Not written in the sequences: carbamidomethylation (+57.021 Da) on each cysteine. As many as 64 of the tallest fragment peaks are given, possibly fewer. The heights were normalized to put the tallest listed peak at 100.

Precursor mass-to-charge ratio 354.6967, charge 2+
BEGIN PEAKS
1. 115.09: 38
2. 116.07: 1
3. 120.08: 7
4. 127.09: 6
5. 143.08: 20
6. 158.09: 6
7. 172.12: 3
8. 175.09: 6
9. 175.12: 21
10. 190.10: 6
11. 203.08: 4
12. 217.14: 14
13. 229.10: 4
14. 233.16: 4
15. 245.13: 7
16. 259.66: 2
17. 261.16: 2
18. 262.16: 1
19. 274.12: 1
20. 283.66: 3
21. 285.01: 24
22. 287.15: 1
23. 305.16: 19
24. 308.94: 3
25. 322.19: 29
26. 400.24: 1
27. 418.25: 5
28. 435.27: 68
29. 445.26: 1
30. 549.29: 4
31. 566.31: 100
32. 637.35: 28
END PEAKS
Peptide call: AAMLFR [0.99]
Elemental formula: C32H53N9O7S
Calculated monoisotopic mass: 707.3789 Da
Mass error: -0.0 ppm
Bonds covered: 5 of 5
Protein: Phosphoinositide 3-kinase regulatory subunit 4 (PIK3R4, Q99570)
Organism: Homo sapiens
Residues the ladder does not order: none
Assignments: 566.31 -> y4, 435.27 -> y3, 115.09 -> a2, 322.19 -> y2, 637.35 -> y5, 175.12 -> y1, 143.08 -> b2, 305.16 -> y2-NH3, 217.14 -> internal ML-CO, 245.13 -> internal ML, 120.08 -> immonium F, 175.09 -> internal AM-CO, 158.09 -> y1-NH3, 418.25 -> y3-NH3, 549.29 -> y4-NH3, 203.08 -> internal AM, 233.16 -> internal LF-CO, 283.66 -> y4^2+, 261.16 -> internal LF, 274.12 -> b3

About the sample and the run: Organism(s): Homo sapiens. Proteins were digested with trypsin. Tandem mass spectra were obtained by HCD.